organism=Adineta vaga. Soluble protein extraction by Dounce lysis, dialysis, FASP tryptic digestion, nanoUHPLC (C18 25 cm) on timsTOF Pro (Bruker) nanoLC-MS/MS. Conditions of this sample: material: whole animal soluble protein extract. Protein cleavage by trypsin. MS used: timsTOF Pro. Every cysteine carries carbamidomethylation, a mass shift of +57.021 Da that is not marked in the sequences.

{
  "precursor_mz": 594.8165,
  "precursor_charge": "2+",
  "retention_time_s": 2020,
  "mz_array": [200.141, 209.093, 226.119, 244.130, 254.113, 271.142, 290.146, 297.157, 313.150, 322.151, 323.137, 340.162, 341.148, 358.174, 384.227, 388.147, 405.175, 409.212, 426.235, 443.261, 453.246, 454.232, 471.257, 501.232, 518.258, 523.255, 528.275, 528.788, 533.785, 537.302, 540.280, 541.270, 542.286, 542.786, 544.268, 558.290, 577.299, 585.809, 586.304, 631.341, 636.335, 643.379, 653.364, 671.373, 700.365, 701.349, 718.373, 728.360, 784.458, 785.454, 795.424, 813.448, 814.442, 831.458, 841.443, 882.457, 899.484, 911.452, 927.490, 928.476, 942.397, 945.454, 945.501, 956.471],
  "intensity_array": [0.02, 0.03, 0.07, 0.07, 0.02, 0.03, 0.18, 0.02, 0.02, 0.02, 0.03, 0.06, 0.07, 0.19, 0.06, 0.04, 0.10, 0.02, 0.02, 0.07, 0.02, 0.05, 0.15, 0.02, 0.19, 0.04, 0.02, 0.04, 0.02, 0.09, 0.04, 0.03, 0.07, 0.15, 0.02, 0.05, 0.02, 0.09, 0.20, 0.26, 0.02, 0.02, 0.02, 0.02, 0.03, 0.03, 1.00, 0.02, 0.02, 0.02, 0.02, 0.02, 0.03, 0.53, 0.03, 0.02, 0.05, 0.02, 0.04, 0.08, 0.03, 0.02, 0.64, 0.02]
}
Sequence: DKNLSLLDDR
Match confidence: 0.99
Close rivals: none in contention
Modifications: none
Molecular formula: C49H85N15O19
Mass error: +3.2 ppm
Precursor neutral mass: 1187.618 Da
Order not shown by the fragments: D9-R10
Fragment annotation:
b2-H2O	226.12
b2	244.13
y2	290.15
b3-H2O	340.16
b3-NH3	341.15
b3	358.17
y3-NH3	388.15
y3	405.18
a4	443.26
b4-H2O	453.25
b4-NH3	454.23
b4	471.26
y4-NH3	501.23
y4	518.26
y9-NH3^2+	528.79
y9^2+	537.30
b5-H2O	540.28
b5	558.29
precursor-H2O^2+	585.81
precursor-NH3^2+	586.30
y5	631.34
a6	643.38
b6-H2O	653.36
b6	671.37
y6-H2O	700.37
y6-NH3	701.35
y6	718.37
b7	784.46
y7-H2O	813.45
y7	831.46
b8-NH3	882.46
b8	899.48
y8-H2O	927.49
y8-NH3	928.48
y8	945.50